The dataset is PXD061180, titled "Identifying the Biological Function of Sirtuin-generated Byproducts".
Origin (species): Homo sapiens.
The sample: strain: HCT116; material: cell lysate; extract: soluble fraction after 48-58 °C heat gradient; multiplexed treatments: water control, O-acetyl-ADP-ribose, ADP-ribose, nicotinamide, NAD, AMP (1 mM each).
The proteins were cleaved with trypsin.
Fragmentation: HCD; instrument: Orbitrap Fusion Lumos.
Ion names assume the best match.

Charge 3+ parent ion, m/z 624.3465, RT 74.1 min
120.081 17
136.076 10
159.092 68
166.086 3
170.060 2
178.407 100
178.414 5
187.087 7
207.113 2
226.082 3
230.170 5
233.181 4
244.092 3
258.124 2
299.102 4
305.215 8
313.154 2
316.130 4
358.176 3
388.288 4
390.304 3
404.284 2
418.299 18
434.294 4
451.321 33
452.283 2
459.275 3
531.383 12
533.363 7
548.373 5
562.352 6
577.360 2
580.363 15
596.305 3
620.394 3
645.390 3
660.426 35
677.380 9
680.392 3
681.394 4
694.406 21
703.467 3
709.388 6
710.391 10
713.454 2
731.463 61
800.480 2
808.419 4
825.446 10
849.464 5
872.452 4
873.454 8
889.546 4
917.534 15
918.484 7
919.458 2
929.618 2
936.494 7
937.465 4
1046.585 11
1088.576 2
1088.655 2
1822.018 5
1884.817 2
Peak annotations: 159.092 [W immonium], 226.082 [internal NE-H2O], 244.092 [internal NE], 258.124 [internal AW], 305.215 [whole tag], 316.130 [internal WE], 390.304 [a1], 418.299 [b1], 434.294 [y1-NH3], 451.321 [y1], 531.383 [b2], 562.352 [y2-H2O], 580.363 [y2], 660.426 [b3], 677.380 [y3-NH3], 694.406 [y3], 703.467 [a4], 713.454 [b4-H2O], 731.463 [b4], 808.419 [y4-NH3], 825.446 [y4], 889.546 [a5], 917.534 [b5], 937.465 [y5-NH3], 1046.585 [b6]
Interpretation: (+304.21)-ILEAWEMNEK(+304.21)
Estimated probability: 0.99
Mods: a TMTpro tag on the N-terminus and a TMTpro tag on K10 | Calculated mass: 1870.0156 Da | Explained intensity: 57% | Bond coverage: 9 of 9 | Precursor neutral mass: 1870.018 Da | Order taken from the database: none